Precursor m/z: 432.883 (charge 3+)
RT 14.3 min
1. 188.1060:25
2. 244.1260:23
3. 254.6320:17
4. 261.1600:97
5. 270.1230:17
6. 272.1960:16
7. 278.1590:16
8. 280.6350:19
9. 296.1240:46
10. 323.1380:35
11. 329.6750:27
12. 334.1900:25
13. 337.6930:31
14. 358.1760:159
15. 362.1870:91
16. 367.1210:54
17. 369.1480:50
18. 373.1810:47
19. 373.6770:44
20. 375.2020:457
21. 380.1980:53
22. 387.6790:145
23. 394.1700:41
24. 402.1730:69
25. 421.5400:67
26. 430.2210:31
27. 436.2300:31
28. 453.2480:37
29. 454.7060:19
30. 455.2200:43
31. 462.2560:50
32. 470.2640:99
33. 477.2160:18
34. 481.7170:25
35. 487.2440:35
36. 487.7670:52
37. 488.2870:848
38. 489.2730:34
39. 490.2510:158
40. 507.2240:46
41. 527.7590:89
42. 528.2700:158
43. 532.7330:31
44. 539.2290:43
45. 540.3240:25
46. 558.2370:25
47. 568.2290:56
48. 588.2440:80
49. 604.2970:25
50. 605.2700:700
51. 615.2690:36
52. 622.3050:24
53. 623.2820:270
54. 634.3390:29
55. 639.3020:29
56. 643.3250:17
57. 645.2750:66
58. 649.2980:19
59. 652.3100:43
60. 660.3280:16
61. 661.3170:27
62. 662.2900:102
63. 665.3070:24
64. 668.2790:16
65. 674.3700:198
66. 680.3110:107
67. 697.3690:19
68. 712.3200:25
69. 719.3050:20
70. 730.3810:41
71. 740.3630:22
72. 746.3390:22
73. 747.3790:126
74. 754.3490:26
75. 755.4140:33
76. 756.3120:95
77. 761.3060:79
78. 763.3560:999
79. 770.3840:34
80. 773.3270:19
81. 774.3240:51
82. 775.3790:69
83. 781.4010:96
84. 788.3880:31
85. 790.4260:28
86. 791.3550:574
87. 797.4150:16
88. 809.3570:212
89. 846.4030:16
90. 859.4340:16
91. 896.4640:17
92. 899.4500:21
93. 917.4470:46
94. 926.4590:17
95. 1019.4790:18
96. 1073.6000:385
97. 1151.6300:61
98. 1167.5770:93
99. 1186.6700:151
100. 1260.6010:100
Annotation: y2 261.1600; y3 375.2020; y3^2+ 188.1060; y4 488.2870; y5 674.3700; y5^2+ 337.6930; y7 917.4470; y8^2+ 527.7590; y9 1167.5770; b3 380.1980; b4^2+ 254.6320; b5 623.2820; b6 809.3570; y2-17 244.1260; y3-17 358.1760; y7-18 899.4500; b3-18 362.1870; b4-18 490.2510; b5-18 605.2700; b6-18 791.3550; b8-17 1019.4790
Best match: EIHQDWLNNK
Probability correct: 99%
PTMs: none
Elemental formula: C57H85N17O18
Theoretical neutral mass: 1295.6258 Da
Backbone bonds with an ion: 8 of 9
Order not fixed by the main ion series: N9-K10

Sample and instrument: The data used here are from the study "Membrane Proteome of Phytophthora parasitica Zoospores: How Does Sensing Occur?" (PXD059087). Species: Phytophthora nicotianae. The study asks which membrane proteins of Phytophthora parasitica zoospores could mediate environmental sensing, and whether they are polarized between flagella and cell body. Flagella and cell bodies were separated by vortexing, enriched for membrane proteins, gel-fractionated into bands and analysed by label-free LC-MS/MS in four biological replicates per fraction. Digestion protease: trypsin. Which instrument? timsTOF Pro.